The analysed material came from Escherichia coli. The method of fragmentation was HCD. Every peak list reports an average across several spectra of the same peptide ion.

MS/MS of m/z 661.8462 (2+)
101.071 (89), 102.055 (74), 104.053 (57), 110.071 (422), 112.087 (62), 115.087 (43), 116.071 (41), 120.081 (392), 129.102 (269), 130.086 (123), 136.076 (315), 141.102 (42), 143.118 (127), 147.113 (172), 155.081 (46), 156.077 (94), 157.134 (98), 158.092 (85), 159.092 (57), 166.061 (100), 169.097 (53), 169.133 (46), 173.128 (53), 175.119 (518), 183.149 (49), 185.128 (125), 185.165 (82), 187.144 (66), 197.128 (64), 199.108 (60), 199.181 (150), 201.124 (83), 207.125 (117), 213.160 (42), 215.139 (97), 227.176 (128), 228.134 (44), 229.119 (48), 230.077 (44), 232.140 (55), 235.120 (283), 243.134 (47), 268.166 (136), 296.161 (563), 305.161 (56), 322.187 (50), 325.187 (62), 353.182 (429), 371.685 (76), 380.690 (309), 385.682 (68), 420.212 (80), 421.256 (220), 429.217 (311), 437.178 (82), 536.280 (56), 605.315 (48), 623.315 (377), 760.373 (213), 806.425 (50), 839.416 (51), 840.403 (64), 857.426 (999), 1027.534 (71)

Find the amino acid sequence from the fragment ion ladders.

The precursor m/z of 661.8462 at charge 2+ translates to a neutral mass of 1321.678 Da.

y series, C-terminal residue first, counted from water plus a proton (19.018):
y1 175.119: +156.101 = R
y2 322.187: +147.068 = F
y3 421.256: +99.069 = V
y4 536.280: +115.024 = D
y5 623.315: +87.035 = S
y6 760.373: +137.058 = H
y7 857.426: +97.053 = P
y9 1027.534: +170.108 = a gap (could be A + V, or G + L/I, in either order)
MH+ - last y ion: 295.15 = a gap, left open

b series, read from the N-terminus, beginning at a proton (1.007):
b ion 296.161: +295.154 = a gap, left open
b ion 353.182: +57.021 = G

From b 353.182, y 857.426 and the neutral mass: 113.08 = L/I

Sequence with mass gaps: [295.154 Da]GLPHSDVFR. Mass does not tell L from I, so L stands for either.

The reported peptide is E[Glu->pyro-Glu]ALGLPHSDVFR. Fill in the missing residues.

E[Glu->pyro-Glu]AL weighs 295.153, for the gap of 295.154.
Whole peptide: calculated 1321.678 Da, measured 1321.678.

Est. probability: 0.99
Labelled peaks: 857.426 -> y7, 296.161 -> b3, 175.119 -> y1, 353.182 -> b4, 110.071 -> H immonium, 120.081 -> F immonium, 623.315 -> y5, 429.217 -> y7++, 380.690 -> y6++, 235.120 -> internal-PH, 421.256 -> y3, 760.373 -> y6, 268.166 -> a3, 185.128 -> internal-AL, 207.125 -> internal-PH-CO, 157.134 -> internal-AL-CO, 158.092 -> y1-NH3, 437.178 -> internal-PHSD, 420.212 -> y7-H2O++, 371.685 -> y6-H2O++, 1027.534 -> y9, 840.403 -> y7-NH3, 325.187 -> a4, 112.087 -> R-NH3 immonium, 536.280 -> y4, 305.161 -> y2-NH3, 839.416 -> y7-H2O, 322.187 -> y2, 155.081 -> a2